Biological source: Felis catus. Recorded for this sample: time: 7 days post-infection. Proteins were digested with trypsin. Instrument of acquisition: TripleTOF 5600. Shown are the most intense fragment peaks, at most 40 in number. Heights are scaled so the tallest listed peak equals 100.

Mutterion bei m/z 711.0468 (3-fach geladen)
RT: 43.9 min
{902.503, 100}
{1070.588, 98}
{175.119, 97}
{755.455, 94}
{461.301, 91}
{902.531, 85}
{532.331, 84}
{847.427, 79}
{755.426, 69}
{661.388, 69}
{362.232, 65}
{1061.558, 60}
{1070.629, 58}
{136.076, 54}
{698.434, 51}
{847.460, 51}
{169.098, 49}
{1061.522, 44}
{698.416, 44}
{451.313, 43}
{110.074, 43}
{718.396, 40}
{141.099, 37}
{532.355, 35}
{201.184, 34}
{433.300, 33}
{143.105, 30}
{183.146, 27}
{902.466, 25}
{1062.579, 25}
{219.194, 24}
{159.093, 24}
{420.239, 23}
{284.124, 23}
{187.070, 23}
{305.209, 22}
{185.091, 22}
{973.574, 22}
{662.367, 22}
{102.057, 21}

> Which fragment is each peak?
y1 +R = 175.12; y6 = 698.42; y7 +G = 755.46; y8 +F = 902.50; y10 +PA = 1070.59; b1 +[iTRAQ8plex]-G = 362.23; b2 +V = 461.30; b3 +A = 532.33; b4 +E = 661.39; b5 +G = 718.40; b6 +E = 847.46; b8 +VD = 1061.56; a2 = 433.30; int. PA = 169.10; int. EG = 187.07; int. DPA = 284.12; tag ion = 305.21

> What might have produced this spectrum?
[iTRAQ8plex]-GVAEGEVDPAFGPLEALR (firm)

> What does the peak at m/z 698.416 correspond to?
m/z 698.416 is labelled y6, which refers to the last 6 residues (PLEALR), charge 1+.

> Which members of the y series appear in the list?
y1, y6, y7, y8 and y10.